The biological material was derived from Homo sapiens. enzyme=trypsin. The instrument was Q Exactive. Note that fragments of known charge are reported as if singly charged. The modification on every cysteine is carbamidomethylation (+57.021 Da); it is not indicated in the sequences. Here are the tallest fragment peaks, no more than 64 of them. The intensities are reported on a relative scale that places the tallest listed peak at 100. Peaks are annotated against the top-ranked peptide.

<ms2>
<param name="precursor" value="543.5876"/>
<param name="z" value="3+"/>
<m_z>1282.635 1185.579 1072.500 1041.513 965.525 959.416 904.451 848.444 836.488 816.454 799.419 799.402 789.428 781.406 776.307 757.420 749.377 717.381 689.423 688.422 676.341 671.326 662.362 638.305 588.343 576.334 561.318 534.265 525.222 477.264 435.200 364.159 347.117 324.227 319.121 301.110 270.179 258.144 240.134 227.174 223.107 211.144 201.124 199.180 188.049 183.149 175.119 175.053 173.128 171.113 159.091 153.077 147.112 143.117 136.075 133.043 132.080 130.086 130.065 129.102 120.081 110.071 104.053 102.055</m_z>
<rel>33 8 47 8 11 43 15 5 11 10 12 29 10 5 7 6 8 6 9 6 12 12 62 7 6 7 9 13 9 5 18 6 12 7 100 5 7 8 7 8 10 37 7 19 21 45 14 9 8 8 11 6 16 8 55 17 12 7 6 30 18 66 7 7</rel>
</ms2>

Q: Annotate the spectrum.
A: 110.071 (immonium H); 129.102 (y1-H2O+); 130.086 (y1-NH3+); 133.043 (a1+); 147.112 (y1+); 159.091 (immonium W); 183.149 (int(PL-CO)); 199.180 (int(LL-CO)); 211.144 (int(PL)); 227.174 (int(LL)); 258.144 (y2-NH3+); 319.121 (a2+); 324.227 (int(PLL)); 347.117 (b2+); 435.200 (y3+); 525.222 (int(HVCQ)); 534.265 (y4+); 671.326 (y5+); 959.416 (y8+); 1072.500 (y9+); 1185.579 (y10+); 1282.635 (y11+)

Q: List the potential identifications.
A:
1) CWPLLCGAHVCQK | 0.99